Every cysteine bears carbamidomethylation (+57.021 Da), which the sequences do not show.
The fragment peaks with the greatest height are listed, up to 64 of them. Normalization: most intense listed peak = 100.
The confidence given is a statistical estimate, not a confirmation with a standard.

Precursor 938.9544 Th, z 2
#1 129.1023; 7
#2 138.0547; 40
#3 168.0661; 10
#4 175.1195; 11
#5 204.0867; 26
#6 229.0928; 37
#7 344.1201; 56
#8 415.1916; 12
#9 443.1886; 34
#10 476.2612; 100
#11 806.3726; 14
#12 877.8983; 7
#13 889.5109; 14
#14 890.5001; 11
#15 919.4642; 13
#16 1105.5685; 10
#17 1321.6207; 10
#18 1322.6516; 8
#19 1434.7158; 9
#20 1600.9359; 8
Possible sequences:
1) NNDVISESVLTNDPGFR, 0.99
PTMs: none; Chemical formula: C79H125N23O30; Protein: Sortilin N-terminal domain-containing protein (TRIADDRAFT_58585, B3S341)
Marked peaks:
175.1195 y1
229.0928 b2
344.1201 b3
415.1916 a4
443.1886 b4
476.2612 y4
806.3726 y7
919.4642 y8
1105.5685 y10
1321.6207 y12
1434.7158 y13

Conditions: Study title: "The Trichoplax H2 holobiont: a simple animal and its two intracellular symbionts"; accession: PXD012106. The biological material was derived from Trichoplax sp. H2. Metaproteomics of whole Trichoplax H2 animals hosting two intracellular bacterial symbionts. Pooled samples of 10 or 30 individuals were analysed to characterise symbiont physiology. No experimental contrast between conditions is designed. Cleaved with trypsin. Mass spectrometer: Q Exactive. Fragmentation method: HCD.